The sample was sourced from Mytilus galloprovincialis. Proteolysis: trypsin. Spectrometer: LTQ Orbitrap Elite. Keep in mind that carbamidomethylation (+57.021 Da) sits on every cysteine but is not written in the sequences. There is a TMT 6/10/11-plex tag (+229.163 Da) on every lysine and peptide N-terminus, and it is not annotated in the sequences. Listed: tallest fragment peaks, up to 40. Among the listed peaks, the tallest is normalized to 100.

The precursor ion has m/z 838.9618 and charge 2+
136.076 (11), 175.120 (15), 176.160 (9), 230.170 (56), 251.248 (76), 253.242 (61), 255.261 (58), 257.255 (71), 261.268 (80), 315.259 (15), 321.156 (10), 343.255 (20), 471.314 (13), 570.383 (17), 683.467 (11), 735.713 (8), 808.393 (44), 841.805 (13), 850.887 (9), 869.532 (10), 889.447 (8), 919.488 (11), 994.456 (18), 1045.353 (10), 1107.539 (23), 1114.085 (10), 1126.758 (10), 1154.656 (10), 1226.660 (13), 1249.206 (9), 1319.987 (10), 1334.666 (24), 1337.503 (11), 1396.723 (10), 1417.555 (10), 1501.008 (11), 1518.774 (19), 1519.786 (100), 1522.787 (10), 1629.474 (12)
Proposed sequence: LQVLADNNEIYR
P(correct): 99%
Modified residues: only the fixed ones
Monoisotopic mass: 1675.9096 Da
Backbone bonds with an ion: 7 of 11
Protein match: ER membrane protein complex subunit 10 (MGAL_10B032936, A0A8B6BNW5)
Residues: 58-69
Stretches of unproven order: A5-D6, N7-E9, I10-Y11
Fragment annotation: immonium Y 136.08, y1 175.12, tag ion 230.17, a1 315.26, y2-NH3 321.16, b1 343.26, b2 471.31, b3 570.38, b4 683.47, y6 808.39, b6 869.53, y8 994.46, y9 1107.54, b9 1226.66, y11 1334.67